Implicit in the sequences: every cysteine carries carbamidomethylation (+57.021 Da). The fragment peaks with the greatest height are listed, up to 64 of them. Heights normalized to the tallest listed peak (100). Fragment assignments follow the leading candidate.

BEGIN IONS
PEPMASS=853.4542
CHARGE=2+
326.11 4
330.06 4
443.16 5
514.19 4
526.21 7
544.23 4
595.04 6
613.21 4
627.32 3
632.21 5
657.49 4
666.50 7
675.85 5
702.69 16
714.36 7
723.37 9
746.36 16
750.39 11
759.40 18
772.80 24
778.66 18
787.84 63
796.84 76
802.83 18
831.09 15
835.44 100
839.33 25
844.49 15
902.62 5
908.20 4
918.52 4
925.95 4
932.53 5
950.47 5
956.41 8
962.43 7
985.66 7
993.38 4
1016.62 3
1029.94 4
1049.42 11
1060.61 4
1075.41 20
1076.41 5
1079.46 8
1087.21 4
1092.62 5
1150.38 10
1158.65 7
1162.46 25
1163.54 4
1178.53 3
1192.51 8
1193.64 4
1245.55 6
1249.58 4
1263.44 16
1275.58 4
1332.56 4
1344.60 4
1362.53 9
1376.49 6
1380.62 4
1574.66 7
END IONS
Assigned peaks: 326.11 (y2-H2O); 443.16 (y3); 627.32 (y5); 759.40 (y12-H2O++); 787.84 (y13-H2O++); 796.84 (y13++); 844.49 (prec-H2O++); 1049.42 (y8); 1079.46 (b9); 1158.65 (b10-H2O); 1178.53 (y9); 1245.55 (b11-H2O); 1263.44 (b11); 1344.60 (b12-H2O); 1362.53 (b12); 1574.66 (y13-H2O)
Ranking:
* LGDELEM(+15.99)IR(+6.02)PSVYR(+6.02) (98%)
Modifications: oxidation on M7, a heavy SILAC label on R9 and a heavy SILAC label on R14 | Elemental formula: C61[13C]12H120N20O24S | Precursor mass error: +1.8 ppm | Cleavages seen: 6 of 13 | Protein match: Bcl-2-related ovarian killer protein (BOK, Q9UMX3) | Stretches of unproven order: G2-L5, M7-R9, P10-S11, Y13-R14

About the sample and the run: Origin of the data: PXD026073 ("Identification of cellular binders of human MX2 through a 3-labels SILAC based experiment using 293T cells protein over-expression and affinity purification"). Material from Homo sapiens was analysed. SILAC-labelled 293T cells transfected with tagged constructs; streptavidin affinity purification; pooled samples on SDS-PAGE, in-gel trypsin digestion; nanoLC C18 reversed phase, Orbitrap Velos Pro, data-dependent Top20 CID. The sample: strain: 293T; material: cell lysate; extract: streptavidin affinity purification. Protein digestion was performed with trypsin. What were the spectra measured on? LTQ Orbitrap Velos. Fragment tolerance: 0.5 m/z.